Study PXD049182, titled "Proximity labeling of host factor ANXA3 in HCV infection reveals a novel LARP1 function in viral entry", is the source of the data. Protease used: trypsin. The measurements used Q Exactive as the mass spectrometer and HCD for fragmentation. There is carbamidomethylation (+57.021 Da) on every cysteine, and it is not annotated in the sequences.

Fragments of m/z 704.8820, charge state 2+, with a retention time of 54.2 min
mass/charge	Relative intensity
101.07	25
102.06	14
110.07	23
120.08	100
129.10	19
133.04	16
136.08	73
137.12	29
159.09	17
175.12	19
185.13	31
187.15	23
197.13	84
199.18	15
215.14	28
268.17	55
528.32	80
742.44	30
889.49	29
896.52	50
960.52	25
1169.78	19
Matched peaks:
  185.13 y1
  528.32 y4
  742.44 y6
  889.49 y7
  960.52 y8
  215.14 b2
  197.13 b2-H2O
  268.17 b3-H2O
  187.15 a2
  120.08 immonium F
  136.08 immonium Y
Top candidate: LTAYAM[+15.9949]TIPFVR[+10.0083] - confident
Formula: C59[13C]6H103N11[15N]4O17S | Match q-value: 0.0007 | Measured neutral mass: 1407.749 Da